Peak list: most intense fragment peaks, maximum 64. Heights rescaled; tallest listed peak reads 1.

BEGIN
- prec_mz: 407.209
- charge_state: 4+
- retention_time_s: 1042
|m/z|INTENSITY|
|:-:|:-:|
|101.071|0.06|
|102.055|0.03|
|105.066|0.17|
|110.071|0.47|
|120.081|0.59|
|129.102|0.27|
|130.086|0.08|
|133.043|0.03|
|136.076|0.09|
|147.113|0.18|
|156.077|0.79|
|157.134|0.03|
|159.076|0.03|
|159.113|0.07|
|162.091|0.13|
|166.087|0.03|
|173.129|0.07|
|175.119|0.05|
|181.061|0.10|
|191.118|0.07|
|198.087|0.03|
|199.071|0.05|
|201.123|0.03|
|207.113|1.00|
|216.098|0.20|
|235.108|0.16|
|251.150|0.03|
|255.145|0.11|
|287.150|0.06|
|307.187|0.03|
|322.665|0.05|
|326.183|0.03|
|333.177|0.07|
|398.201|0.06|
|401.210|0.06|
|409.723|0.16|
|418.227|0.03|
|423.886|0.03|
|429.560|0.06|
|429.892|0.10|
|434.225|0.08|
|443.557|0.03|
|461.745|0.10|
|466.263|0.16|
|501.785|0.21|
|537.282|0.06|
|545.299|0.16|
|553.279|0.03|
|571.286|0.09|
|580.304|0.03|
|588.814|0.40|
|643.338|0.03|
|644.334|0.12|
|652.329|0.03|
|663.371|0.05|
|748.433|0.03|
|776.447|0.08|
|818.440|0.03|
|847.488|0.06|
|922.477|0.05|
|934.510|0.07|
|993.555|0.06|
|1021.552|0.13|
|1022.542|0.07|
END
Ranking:
1) SFSQSSALARHQAVH 0.99
Molecular formula: C69H108N24O22
Monoisotopic mass: 1624.8070 Da
Cleavages seen: 9 of 14
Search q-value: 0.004
Measured neutral mass: 1624.807 Da
Residues whose order the peaks leave open: S1-F2, S3-Q4, A9-Q12
Peak annotations: {"y1": 156.077, "y2": 255.145, "y3": 326.183, "y7": 818.440, "y7 2+": 409.723, "y8 2+": 466.263, "y9 2+": 501.785, "y10 2+": 545.299, "y11 2+": 588.814, "b2": 235.108, "y7-NH3 2+": 401.210, "y11-NH3 2+": 580.304, "y12-NH3 2+": 644.334, "a2": 207.113, "internal SA": 159.076, "internal SQ-H2O": 198.087, "internal SQ": 216.098, "Q immonium": 101.071, "H immonium": 110.071, "F immonium": 120.081}

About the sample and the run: Sample details: run type: standard; material: synthetic tryptic peptide pool. Instrument used: Orbitrap Fusion ETD. Fragmentation used: HCD. No biological sample was used; the peptides were synthesised.